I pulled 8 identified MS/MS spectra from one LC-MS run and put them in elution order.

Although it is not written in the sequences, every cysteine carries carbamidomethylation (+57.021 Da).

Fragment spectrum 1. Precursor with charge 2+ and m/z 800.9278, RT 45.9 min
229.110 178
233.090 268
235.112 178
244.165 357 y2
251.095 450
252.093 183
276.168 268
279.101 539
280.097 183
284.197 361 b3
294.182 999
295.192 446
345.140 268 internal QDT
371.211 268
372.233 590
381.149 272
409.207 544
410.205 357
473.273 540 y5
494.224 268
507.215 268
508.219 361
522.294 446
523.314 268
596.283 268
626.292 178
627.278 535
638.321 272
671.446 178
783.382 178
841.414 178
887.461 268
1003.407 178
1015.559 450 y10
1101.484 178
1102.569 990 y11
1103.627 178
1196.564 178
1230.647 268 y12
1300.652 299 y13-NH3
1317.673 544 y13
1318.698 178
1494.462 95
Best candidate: GLLSQSQDTVVTGAPK
Estimated probability: 90%
Alternatives: nothing close
Molecular formula: C68H117N19O25; Matched intensity: 28%; Precursor neutral mass: 1599.841 Da; Residues the ladder does not order: G1-L3, Q7-V11, T12-A14, P15-K16

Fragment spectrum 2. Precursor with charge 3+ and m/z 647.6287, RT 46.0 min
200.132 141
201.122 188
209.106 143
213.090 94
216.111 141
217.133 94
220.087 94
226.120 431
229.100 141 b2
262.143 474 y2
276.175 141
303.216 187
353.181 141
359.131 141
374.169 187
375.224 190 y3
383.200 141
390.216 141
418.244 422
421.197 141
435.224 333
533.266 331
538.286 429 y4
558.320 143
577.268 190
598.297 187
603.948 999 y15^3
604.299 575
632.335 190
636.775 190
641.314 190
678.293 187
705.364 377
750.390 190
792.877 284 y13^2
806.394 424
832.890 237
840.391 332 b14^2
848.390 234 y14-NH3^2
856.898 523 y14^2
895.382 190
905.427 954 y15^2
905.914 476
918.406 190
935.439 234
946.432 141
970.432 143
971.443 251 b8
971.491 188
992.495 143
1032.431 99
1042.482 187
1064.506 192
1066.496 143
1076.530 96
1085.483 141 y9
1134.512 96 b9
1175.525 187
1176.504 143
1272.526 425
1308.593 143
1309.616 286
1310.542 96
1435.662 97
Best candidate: MPQEVRDDYGPDYLDK
Estimated probability: 99%
Alternatives: nothing close
Molecular formula: C84H125N21O30S; Matched intensity: 32%; Precursor neutral mass: 1939.864 Da; Residues the ladder does not order: E4-D7, G10-D12, D15-K16

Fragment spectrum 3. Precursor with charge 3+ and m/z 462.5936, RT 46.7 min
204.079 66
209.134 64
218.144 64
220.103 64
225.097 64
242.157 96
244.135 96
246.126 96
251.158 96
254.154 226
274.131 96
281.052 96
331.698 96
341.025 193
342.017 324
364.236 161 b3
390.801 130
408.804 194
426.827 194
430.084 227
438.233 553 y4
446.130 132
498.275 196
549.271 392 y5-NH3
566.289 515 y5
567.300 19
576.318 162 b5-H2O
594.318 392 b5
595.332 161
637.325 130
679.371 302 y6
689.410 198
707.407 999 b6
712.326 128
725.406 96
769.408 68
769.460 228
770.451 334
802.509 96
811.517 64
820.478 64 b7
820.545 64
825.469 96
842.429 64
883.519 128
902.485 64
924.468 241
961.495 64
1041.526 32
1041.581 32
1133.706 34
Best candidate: ILHETLLQGYAK
Estimated probability: 90%
Alternatives: nothing close
Molecular formula: C64H104N16O18; Matched intensity: 41%; Precursor neutral mass: 1384.759 Da; Residues the ladder does not order: I1-H3, E4-T5, G9-K12

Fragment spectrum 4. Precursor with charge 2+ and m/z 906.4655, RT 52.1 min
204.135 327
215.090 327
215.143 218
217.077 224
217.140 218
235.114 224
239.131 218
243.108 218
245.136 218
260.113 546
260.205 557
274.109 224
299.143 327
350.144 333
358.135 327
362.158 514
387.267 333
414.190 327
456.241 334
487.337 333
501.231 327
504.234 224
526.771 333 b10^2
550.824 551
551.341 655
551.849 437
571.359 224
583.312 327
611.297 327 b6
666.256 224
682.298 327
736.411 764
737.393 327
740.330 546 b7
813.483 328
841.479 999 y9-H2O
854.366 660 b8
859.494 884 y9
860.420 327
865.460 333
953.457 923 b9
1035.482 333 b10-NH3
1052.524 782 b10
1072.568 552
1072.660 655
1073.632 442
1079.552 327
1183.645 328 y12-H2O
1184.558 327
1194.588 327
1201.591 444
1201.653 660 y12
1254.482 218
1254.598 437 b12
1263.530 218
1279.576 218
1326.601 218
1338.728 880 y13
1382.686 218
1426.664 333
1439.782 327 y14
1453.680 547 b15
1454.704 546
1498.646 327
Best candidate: GAMLTHENVVSDAAGVIK
Estimated probability: 90%
Alternatives: nothing close
Molecular formula: C77H130N22O26S; Matched intensity: 34%; Precursor neutral mass: 1810.916 Da; Residues the ladder does not order: G1-L4, S11-D12, A13-G15, V16-K18

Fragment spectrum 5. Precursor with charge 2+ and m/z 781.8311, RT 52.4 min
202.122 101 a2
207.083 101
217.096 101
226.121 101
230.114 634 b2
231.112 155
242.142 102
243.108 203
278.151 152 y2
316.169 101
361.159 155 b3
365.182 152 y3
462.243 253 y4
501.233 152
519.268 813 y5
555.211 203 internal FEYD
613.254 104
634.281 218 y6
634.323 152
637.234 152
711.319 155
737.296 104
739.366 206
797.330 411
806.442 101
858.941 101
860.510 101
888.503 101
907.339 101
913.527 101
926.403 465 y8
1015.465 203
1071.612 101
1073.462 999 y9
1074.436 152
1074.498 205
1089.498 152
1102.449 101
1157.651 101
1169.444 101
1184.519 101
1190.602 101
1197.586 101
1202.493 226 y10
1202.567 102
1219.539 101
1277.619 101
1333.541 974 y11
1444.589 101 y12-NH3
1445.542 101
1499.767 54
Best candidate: TQMEFEYDGPSMK
Estimated probability: 99%
Alternatives: nothing close
Molecular formula: C67H99N15O24S2; Matched intensity: 53%; Precursor neutral mass: 1561.648 Da; Residues the ladder does not order: T1-Q2, E6-Y7, M12-K13

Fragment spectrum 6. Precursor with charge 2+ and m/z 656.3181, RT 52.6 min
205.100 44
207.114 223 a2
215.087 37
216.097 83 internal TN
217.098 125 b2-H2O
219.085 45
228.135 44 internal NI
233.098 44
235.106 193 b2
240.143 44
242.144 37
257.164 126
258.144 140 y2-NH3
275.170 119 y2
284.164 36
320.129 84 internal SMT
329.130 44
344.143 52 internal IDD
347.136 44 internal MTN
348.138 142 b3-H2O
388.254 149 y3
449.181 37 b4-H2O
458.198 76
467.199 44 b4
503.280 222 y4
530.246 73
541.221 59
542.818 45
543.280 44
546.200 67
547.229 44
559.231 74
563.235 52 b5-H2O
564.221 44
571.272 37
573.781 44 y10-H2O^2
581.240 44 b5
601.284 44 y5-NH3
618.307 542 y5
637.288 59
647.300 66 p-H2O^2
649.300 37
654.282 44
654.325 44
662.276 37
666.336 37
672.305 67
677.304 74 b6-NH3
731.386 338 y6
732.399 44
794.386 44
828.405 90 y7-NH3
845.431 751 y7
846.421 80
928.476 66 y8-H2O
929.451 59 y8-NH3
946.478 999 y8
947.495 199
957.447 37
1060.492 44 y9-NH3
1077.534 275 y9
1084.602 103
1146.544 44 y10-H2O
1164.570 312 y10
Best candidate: FSMTNIDDIQK
Estimated probability: 99%
Alternatives: nothing close
Molecular formula: C56H90N14O20S; Matched intensity: 75%; Precursor neutral mass: 1310.622 Da; Residues the ladder does not order: Q10-K11

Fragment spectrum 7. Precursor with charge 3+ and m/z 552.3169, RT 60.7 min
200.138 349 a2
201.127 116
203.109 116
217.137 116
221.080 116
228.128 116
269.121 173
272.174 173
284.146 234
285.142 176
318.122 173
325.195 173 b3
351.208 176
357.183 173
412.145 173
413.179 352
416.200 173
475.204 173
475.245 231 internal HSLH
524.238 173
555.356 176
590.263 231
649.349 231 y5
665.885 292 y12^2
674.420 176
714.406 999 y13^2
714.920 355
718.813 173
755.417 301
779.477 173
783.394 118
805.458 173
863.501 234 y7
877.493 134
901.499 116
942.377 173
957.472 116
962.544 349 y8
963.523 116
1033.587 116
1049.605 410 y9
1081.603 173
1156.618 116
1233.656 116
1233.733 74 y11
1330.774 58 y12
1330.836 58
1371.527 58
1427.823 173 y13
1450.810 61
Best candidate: NLPPALSVTLHSLHR
Estimated probability: 90%
Alternatives: nothing close
Molecular formula: C74H123N23O20; Matched intensity: 37%; Precursor neutral mass: 1653.929 Da; Residues the ladder does not order: N1-L2, A5-L6, T9-L10, H11-R15

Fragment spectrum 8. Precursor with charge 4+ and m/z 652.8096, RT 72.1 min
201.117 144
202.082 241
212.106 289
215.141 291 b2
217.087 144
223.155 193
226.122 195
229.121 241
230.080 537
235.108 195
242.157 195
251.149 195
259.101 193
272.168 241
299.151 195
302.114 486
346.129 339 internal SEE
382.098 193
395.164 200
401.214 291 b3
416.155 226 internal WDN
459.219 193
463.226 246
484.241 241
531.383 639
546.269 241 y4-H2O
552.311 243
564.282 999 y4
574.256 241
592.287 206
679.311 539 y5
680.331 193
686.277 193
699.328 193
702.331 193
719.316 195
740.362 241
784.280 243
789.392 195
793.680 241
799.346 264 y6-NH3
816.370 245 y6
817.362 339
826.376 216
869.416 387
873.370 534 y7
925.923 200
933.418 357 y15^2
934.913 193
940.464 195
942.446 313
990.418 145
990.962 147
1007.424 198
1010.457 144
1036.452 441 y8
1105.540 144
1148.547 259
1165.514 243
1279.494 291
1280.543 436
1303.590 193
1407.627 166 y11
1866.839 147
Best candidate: TLWDNLSEEIKDQYGHDYPER
Estimated probability: 90%
Alternatives: nothing close
Molecular formula: C115H166N30O40; Matched intensity: 29%; Precursor neutral mass: 2607.209 Da; Residues the ladder does not order: T1-L2, D4-L6, S7-I10, K11-Q13, Y18-R21

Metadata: Sample from Oncorhynchus mykiss. Rainbow trout were bath-exposed to Yersinia ruckeri biotype 1 (CSF007-82) or biotype 2 (A7959-11), or mock-exposed to sterile broth, and the posterior intestinal mucosa was sampled to profile proteome changes. Pools of three fish form three biological replicates per group; these runs are the information-dependent acquisition runs at 3 days post exposure. The sample: material: posterior intestinal mucosa; treatment: Yersinia ruckeri biotype 2 (A7959-11) bath exposure; time: 3 days post exposure; extract: FASP tryptic digest. enzyme=trypsin. Data were collected on TripleTOF 5600.